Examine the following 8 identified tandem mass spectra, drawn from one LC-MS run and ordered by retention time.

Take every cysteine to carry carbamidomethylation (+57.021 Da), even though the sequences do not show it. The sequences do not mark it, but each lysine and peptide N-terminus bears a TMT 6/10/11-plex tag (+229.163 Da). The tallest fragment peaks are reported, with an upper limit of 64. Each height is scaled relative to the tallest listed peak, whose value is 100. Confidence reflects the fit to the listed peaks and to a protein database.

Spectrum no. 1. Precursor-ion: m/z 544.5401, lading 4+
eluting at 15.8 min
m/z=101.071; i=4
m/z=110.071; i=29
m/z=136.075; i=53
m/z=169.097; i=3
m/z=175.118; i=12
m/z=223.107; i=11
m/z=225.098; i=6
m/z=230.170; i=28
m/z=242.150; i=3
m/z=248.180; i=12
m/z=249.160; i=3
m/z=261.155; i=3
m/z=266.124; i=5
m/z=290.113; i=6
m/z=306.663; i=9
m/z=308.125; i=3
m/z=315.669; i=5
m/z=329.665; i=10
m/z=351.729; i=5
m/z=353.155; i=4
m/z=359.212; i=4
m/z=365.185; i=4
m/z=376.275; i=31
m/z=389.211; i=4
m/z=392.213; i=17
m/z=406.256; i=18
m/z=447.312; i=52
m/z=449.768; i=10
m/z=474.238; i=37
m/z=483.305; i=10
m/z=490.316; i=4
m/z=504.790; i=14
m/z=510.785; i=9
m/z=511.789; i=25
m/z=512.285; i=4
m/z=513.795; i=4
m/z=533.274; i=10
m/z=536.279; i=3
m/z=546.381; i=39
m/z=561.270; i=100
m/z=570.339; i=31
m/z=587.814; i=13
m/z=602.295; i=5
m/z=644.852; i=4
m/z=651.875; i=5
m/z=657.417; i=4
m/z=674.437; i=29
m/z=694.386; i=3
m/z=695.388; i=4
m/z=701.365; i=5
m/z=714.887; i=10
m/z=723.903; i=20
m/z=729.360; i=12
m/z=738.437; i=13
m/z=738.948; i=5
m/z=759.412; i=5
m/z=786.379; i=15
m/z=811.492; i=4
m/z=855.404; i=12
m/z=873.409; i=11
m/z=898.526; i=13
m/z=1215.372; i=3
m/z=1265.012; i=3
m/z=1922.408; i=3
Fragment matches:
y(1)	376.28
y(2)	447.31
y(3)	546.38
y(4)	674.44
y(5)	811.49
y(5)^2	406.26
y(6)	898.53
y(6)^2	449.77
y(7)^2	513.80
y(8)^2	570.34
y(9)^2	651.88
y(10)^2	695.39
y(11)^2	723.90
y(12)^2	759.41
b(1)	359.21
b(2)	474.24
b(3)	561.27
b(5)	729.36
b(6)	786.38
b(7)	873.41
y(4)-NH3	657.42
y(7)-H2O^2	504.79
y(11)-H2O^2	714.89
b(7)-H2O	855.40
a(3)	533.27
a(5)	701.37
int(PA)	169.10
int(SH)	225.10
int(LQ)	242.15
int(HQ)	266.12
int(GSY-H2O)	290.11
int(GSY)	308.13
int(QSH)	353.16
imm(Q)	101.07
imm(H)	110.07
imm(Y)	136.08
tag ion	230.17
Suggested sequence: EDSPAGSYLQSHQVAK (99%)
Chemical formula: C89[13C]8H153N23[15N]2O31
Cleavages seen: 15 of 15
Neutral mass: 2174.131 Da
Order not shown by the fragments: none

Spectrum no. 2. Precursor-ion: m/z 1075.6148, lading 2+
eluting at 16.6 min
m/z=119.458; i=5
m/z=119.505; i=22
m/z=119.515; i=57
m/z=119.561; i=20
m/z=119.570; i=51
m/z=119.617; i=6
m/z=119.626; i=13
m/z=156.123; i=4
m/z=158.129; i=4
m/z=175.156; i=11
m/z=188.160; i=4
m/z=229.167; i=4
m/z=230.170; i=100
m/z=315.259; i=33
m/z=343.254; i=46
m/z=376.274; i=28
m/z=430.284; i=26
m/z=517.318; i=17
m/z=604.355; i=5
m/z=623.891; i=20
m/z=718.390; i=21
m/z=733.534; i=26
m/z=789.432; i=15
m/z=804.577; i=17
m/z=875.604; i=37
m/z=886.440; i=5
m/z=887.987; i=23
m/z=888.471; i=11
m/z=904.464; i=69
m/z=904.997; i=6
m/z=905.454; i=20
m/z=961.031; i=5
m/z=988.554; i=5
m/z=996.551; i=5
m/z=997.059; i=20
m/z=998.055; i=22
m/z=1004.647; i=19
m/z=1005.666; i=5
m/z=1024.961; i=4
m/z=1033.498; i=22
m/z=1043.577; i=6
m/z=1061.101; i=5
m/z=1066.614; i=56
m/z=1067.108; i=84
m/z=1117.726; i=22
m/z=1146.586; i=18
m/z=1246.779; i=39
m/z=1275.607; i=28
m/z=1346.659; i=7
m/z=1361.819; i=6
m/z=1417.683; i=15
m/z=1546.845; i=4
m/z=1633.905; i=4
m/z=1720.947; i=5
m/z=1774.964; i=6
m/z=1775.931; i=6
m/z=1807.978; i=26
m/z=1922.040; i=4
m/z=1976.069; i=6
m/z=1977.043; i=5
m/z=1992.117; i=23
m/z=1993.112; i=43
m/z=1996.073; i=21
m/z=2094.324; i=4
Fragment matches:
y(1)	376.27
y(2)	733.53
y(3)	804.58
y(4)	875.60
y(5)	1004.65
y(6)	1117.73
y(7)	1246.78
y(7)^2	623.89
y(8)	1361.82
y(11)	1633.91
y(12)	1720.95
y(13)	1807.98
b(1)	343.25
b(2)	430.28
b(3)	517.32
b(4)	604.36
b(5)	718.39
b(6)	789.43
b(7)	904.46
b(8)	1033.50
b(9)	1146.59
b(10)	1275.61
b(11)	1346.66
b(12)	1417.68
b(13)	1774.96
b(13)^2	887.99
b(7)-H2O	886.44
a(1)	315.26
p-H2O^2	1066.61
p-NH3^2	1067.11
tag ion	230.17
Suggested sequence: ISSSNADEIEAAKK (99%)
Chemical formula: C84[13C]12H163N20[15N]3O31
Cleavages seen: 13 of 13
Neutral mass: 2149.215 Da
Order not shown by the fragments: none

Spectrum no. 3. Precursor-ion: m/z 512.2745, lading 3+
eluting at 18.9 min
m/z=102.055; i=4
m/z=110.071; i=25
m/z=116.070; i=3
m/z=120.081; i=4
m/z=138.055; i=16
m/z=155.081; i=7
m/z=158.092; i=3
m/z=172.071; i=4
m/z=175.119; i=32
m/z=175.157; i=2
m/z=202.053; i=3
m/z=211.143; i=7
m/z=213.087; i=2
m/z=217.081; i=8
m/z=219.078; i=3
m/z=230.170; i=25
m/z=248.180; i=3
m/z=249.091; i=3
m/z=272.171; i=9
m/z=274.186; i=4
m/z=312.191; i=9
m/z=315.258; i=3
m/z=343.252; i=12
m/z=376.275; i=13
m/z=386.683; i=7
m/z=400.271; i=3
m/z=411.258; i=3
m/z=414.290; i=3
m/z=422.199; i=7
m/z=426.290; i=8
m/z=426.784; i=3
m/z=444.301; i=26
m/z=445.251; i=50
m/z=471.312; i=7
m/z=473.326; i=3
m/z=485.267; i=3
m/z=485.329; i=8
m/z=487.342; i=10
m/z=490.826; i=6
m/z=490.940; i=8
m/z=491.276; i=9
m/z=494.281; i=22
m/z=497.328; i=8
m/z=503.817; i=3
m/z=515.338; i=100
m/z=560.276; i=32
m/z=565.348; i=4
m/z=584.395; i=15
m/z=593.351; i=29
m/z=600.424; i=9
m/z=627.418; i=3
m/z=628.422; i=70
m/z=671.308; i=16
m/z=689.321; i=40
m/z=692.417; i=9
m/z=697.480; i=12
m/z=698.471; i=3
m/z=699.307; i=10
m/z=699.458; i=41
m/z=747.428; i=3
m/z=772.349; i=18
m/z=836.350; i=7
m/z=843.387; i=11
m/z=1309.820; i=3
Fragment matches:
y(1)	175.12
y(2)	274.19
y(4)	445.25
y(5)	560.28
y(6)	689.32
y(7)	836.35
b(1)	343.25
b(2)	444.30
b(3)	515.34
b(4)	628.42
b(5)	699.46
y(1)-NH3	158.09
y(6)-H2O	671.31
y(8)-CH4SO	843.39
b(2)-H2O	426.29
b(3)-H2O	497.33
a(1)	315.26
a(3)	487.34
a(4)	600.42
p-CH4SO^3	490.94
int(GN)	172.07
int(AM[Oxidation])	219.08
imm(E)	102.06
tag ion	230.17
p-CH4SO^3 iso1	491.28
Suggested sequence: LTALAM[Oxidation]EDGNVR (99%)
Chemical formula: C61[13C]4H112N17[15N]O22S
Cleavages seen: 10 of 11
Neutral mass: 1533.802 Da
Order not shown by the fragments: G9-N10

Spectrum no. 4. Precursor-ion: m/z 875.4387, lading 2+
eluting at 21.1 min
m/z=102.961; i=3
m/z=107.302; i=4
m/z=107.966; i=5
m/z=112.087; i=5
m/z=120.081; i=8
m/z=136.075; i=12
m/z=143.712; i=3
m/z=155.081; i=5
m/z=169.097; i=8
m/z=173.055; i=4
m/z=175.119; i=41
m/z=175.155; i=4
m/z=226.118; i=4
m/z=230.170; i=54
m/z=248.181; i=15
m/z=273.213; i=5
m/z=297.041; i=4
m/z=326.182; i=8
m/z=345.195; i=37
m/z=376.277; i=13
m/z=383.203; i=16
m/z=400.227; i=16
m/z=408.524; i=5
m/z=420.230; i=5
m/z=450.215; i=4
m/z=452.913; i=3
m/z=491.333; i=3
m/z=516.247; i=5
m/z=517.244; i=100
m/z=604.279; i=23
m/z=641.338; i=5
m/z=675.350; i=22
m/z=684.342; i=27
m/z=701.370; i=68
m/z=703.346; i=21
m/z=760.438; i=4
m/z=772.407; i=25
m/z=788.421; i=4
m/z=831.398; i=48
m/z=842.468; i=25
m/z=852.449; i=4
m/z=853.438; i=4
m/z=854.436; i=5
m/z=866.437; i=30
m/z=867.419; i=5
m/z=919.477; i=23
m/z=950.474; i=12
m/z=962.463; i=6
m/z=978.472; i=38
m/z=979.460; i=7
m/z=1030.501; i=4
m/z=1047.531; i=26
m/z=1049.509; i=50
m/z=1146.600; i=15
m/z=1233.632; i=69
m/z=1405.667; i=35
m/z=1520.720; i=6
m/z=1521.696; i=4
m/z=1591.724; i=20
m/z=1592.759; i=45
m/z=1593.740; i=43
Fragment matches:
y(1)	175.12
y(4)	400.23
y(7)	701.37
y(8)	772.41
y(9)	919.48
y(10)	1047.53
y(11)	1146.60
y(12)	1233.63
y(14)	1405.67
b(1)	345.20
b(3)	517.24
b(4)	604.28
b(5)	703.35
b(6)	831.40
b(7)	978.47
b(8)	1049.51
y(3)-NH3	326.18
y(4)-NH3	383.20
y(7)-NH3	684.34
y(10)-NH3	1030.50
a(5)	675.35
a(7)	950.47
p-H2O^2	866.44
int(PG)	155.08
int(AP)	169.10
int(GD)	173.06
int(APG)	226.12
imm(R-NH3)	112.09
imm(F)	120.08
tag ion	230.17
Suggested sequence: DGDSVQFAPGFGPAR (99%)
Chemical formula: C75[13C]4H117N20[15N]O24
Cleavages seen: 9 of 14
Neutral mass: 1748.863 Da
Order not shown by the fragments: G2-D3, P9-F11, G12-A14

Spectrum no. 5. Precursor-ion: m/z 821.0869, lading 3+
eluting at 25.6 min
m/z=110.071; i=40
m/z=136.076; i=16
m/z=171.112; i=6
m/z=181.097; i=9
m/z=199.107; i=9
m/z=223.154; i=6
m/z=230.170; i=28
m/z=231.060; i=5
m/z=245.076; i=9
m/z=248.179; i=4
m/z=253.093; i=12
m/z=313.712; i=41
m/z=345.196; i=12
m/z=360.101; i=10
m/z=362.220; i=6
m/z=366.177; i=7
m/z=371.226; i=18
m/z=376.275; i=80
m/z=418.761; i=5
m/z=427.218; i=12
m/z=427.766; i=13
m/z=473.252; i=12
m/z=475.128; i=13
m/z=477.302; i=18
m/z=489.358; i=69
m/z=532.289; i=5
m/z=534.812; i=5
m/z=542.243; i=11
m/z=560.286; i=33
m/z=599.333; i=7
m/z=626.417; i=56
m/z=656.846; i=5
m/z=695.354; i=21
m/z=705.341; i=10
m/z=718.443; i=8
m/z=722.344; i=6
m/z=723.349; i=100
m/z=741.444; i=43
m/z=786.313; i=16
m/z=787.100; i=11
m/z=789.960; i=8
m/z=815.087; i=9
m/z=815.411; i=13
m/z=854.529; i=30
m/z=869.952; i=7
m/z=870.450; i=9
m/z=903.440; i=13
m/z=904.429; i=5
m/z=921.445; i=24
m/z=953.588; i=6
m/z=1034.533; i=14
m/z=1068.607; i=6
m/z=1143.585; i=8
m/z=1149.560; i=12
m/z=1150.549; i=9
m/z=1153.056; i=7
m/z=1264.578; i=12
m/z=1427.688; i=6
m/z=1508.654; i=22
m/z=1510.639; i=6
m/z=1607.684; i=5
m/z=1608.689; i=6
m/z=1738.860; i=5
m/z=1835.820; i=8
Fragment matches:
y(1)	376.28
y(2)	489.36
y(3)	626.42
y(3)^2	313.71
y(4)	741.44
y(4)^2	371.23
y(5)	854.53
y(5)^2	427.77
y(6)	953.59
y(6)^2	477.30
y(7)	1068.61
y(7)^2	534.81
y(8)^2	599.33
y(9)^2	656.85
y(13)^2	869.95
b(1)	345.20
b(2)	473.25
b(3)	560.29
b(4)	723.35
b(6)	921.45
b(7)	1034.53
b(8)	1149.56
b(9)	1264.58
b(11)	1508.65
b(14)	1835.82
y(4)-H2O^2	362.22
y(5)-H2O^2	418.76
b(4)-H2O	705.34
b(6)-H2O	903.44
b(6)-NH3	904.43
a(3)	532.29
a(4)	695.35
p-H2O^3	815.09
p-NH3^3	815.41
int(PT-CO)	171.11
int(PT-H2O)	181.10
int(PT)	199.11
int(DD)	231.06
int(DE)	245.08
int(DH)	253.09
int(DDE)	360.10
int(LDH)	366.18
int(PTID)	427.22
int(DDED)	475.13
int(PTIDD)	542.24
imm(H)	110.07
imm(Y)	136.08
tag ion	230.17
y(13)^2 iso1	870.45
Suggested sequence: DQSYPTIDDEDVLDHLK (99%)
Chemical formula: C102[13C]8H171N23[15N]2O38
Cleavages seen: 15 of 16
Neutral mass: 2460.239 Da
Order not shown by the fragments: P5-T6

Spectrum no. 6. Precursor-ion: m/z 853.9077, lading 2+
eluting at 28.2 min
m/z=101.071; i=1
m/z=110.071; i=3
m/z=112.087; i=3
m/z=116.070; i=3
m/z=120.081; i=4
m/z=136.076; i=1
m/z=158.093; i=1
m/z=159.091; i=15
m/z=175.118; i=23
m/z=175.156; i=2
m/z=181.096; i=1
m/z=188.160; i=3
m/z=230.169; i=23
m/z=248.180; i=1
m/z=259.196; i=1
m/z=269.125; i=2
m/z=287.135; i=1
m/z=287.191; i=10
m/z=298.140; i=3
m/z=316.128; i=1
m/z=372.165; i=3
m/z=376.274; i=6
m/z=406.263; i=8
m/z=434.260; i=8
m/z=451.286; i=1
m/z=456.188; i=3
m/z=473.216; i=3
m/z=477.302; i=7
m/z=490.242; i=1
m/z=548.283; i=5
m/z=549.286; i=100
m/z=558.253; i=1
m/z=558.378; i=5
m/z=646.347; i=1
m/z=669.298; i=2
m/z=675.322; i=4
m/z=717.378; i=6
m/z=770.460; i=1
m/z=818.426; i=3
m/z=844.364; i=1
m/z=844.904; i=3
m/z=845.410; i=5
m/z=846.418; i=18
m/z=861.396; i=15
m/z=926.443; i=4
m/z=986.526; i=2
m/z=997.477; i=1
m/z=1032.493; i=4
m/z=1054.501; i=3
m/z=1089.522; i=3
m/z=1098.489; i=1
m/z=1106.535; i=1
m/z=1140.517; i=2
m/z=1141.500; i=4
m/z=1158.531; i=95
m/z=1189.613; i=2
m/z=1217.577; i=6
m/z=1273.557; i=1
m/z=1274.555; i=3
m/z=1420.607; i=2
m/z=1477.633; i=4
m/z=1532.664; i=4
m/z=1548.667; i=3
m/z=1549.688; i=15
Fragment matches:
y(1)	175.12
y(3)	490.24
y(5)	675.32
y(6)	861.40
y(9)	1158.53
y(10)	1273.56
y(11)	1420.61
b(1)	287.19
b(2)	434.26
b(3)	549.29
b(4)	646.35
b(5)	717.38
b(6)	846.42
b(7)	1032.49
b(8)	1089.52
b(9)	1217.58
y(1)-NH3	158.09
y(2)-NH3	287.14
y(3)-NH3	473.22
y(6)-NH3	844.36
y(9)-H2O	1140.52
y(9)-NH3	1141.50
a(1)	259.20
a(2)	406.26
a(6)	818.43
p-H2O^2	844.90
int(PAE)	298.14
int(EW)	316.13
int(WGQ)	372.17
int(PAEWGQ)	669.30
imm(Q)	101.07
imm(R-NH3)	112.09
imm(F)	120.08
imm(W)	159.09
tag ion	230.17
p-H2O^2 iso1	845.41
Suggested sequence: GFDPAEWGQWER (99%)
Chemical formula: C76[13C]4H108N19[15N]O22
Cleavages seen: 10 of 11
Neutral mass: 1705.801 Da
Order not shown by the fragments: W10-E11

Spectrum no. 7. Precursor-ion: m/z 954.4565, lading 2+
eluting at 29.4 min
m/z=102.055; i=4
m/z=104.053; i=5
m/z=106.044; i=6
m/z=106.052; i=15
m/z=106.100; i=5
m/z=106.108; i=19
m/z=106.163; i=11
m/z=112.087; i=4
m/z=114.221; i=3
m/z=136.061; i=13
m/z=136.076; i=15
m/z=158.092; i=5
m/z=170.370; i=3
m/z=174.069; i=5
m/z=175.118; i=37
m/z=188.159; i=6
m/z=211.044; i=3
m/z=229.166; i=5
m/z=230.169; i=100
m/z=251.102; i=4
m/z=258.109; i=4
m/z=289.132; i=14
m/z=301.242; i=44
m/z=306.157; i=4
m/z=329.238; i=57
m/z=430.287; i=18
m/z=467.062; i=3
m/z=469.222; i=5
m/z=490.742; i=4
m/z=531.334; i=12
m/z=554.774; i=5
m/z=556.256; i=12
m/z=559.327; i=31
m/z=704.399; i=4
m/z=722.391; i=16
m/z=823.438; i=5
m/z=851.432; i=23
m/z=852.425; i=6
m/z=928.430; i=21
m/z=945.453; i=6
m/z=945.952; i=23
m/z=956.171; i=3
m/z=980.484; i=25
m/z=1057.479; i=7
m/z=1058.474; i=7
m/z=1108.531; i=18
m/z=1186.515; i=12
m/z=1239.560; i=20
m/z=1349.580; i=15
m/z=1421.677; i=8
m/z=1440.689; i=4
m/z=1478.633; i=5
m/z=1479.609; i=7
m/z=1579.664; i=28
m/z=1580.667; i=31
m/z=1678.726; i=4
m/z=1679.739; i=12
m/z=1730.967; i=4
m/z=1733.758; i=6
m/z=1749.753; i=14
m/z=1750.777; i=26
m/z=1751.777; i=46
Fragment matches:
y(1)	175.12
y(2)	306.16
y(3)	469.22
y(4)	556.26
y(7)	928.43
y(8)	1057.48
y(9)	1186.52
y(10)	1349.58
y(11)	1478.63
y(12)	1579.66
b(1)	329.24
b(2)	430.29
b(3)	559.33
b(4)	722.39
b(5)	851.43
b(6)	980.48
b(7)	1108.53
b(8)	1239.56
y(1)-NH3	158.09
y(2)-NH3	289.13
b(10)-H2O	1421.68
a(1)	301.24
a(3)	531.33
a(5)	823.44
p-H2O^2	945.45
p-NH3^2	945.95
int(SY)	251.10
int(EQ)	258.11
imm(E)	102.06
imm(M)	104.05
imm(R-NH3)	112.09
imm(Y)	136.08
tag ion	230.17
y(8) iso1	1058.47
y(12) iso1	1580.67
Suggested sequence: VTEYEEQMLSYMR (99%)
Chemical formula: C80[13C]4H131N18[15N]O27S2
Cleavages seen: 12 of 12
Neutral mass: 1906.898 Da
Order not shown by the fragments: none

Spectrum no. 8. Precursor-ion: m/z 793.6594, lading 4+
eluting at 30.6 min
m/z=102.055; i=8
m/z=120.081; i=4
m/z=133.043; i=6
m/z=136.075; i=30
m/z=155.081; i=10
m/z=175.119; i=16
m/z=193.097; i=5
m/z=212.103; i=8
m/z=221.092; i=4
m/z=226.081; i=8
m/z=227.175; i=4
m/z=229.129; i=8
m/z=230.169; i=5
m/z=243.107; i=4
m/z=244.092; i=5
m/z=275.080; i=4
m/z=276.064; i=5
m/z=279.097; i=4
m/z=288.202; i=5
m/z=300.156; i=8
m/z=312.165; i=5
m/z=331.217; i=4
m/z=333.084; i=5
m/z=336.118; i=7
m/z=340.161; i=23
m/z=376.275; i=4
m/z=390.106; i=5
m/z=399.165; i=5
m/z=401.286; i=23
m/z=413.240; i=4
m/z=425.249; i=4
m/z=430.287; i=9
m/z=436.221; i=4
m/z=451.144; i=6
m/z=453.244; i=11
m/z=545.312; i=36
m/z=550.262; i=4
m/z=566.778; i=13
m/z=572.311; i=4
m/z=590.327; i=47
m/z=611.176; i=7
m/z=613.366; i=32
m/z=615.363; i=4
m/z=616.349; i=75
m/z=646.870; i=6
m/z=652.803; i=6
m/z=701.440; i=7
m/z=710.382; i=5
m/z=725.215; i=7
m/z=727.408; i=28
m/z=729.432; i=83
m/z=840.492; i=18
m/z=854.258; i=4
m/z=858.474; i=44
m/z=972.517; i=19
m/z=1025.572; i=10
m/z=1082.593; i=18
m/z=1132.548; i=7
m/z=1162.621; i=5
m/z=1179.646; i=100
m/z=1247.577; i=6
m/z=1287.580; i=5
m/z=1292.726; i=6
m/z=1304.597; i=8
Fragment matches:
y(1)	175.12
y(2)	288.20
y(3)	401.29
y(5)	613.37
y(6)	727.41
y(7)	840.49
y(9)	1025.57
y(10)	1082.59
y(11)	1179.65
y(11)^2	590.33
y(12)	1292.73
y(12)^2	646.87
b(1)	331.22
b(2)	430.29
b(3)	545.31
b(4)	616.35
b(5)	729.43
b(6)	858.47
b(7)	972.52
b(8)	1132.55
b(9)	1247.58
b(10)	1304.60
y(6)-NH3	710.38
y(11)-NH3	1162.62
b(10)-NH3	1287.58
a(5)	701.44
int(PG)	155.08
int(GY-CO)	193.10
int(NP)	212.10
int(GY)	221.09
int(EN-H2O)	226.08
int(LL)	227.18
int(GGQ)	243.11
int(EN)	244.09
int(NC)	275.08
int(CD)	276.06
int(YD)	279.10
int(DAI)	300.16
int(CDG)	333.08
int(DGY)	336.12
int(PGGQ)	340.16
int(NCD)	390.11
int(DALL)	413.24
int(DGYD)	451.14
int(QINP)	453.24
imm(E)	102.06
imm(C(cam))	133.04
imm(Y)	136.08
tag ion	230.17
Suggested sequence: TVDAIENCDGYDALLLPGGQINPDILR (99%)
Chemical formula: C135[13C]4H224N35[15N]O46S
Cleavages seen: 20 of 26
Neutral mass: 3170.608 Da
Order not shown by the fragments: Y11-L15, G19-Q20, P23-D24

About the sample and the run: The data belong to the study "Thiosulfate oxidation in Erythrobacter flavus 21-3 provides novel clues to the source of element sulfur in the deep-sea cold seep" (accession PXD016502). Sample organism: Qipengyuania flava. Cells lysed in 8 M urea with sonication, reduced, alkylated and digested with trypsin; TMT labelled; high-pH reversed-phase fractionation into 18 fractions; nanoLC-MS/MS on a Q Exactive Plus with an EASY-nLC 1000. Protease used: trypsin. The instrument was Q Exactive Plus, and the fragmentation method was HCD.